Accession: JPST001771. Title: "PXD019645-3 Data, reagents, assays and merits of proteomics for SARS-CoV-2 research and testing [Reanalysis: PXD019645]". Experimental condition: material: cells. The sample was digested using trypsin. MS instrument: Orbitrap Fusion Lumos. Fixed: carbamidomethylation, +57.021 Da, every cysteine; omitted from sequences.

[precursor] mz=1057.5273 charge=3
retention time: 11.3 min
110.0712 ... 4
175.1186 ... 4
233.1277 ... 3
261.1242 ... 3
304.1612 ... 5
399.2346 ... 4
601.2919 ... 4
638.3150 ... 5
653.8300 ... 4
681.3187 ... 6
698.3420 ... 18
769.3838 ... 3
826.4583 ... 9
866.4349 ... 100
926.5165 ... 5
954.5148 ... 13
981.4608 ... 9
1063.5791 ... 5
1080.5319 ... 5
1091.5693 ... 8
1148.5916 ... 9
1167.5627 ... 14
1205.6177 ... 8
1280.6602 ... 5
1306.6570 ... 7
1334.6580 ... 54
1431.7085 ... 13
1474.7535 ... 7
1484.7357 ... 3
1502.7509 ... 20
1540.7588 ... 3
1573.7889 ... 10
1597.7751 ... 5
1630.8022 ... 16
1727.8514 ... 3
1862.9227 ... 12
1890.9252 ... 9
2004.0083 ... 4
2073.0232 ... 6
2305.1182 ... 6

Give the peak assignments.
| m/z | ion |
|---|---|
| 866.4349 | y8 |
| 1334.6580 | b11 |
| 1502.7509 | b13 |
| 698.3420 | y6 |
| 1630.8022 | b15 |
| 1167.5627 | y11 |
| 1431.7085 | b12 |
| 954.5148 | b7 |
| 1862.9227 | a17 |
| 1573.7889 | b14 |
| 1890.9252 | b17 |
| 826.4583 | b6 |
| 981.4608 | y9 |
| 1148.5916 | b9 |
| 1091.5693 | b8 |
| 1205.6177 | b10 |
| 1306.6570 | a11 |
| 1474.7535 | a13 |
| 681.3187 | y6-NH3 |
| 2305.1182 | b21 |
| 2073.0232 | b19-H2O |
| 926.5165 | a7 |
| 1080.5319 | y10 |
| 1063.5791 | a8 |
| 304.1612 | y2 |
| 1280.6602 | y12 |
| 1597.7751 | y15 |
| 175.1186 | y1 |
| 110.0712 | Imm-H |
| 2004.0083 | b18 |
| 399.2346 | b3 |
| 601.2919 | y5 |
| 1540.7588 | y14 |
| 769.3838 | y7 |
| 233.1277 | int. PY-CO |
| 1484.7357 | b13-H2O |
| 261.1242 | int. PY |
| 1727.8514 | b16 |

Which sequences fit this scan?
RLEWLQQHGGEPAAGPYLSVDPAPPAEER (near certain, 99%)

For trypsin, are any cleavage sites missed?
Yes: after R1 (1 in all).

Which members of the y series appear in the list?
y1, y2, y5, y6, y7, y8, y9, y10, y11, y12, y14 and y15.

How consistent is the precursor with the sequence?
The error is +0.6 ppm, given a calculated m/z of 1057.5266.

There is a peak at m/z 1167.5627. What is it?
The ion y11 accounts for m/z 1167.5627: the last 11 residues (SVDPAPPAEER), charge 1+.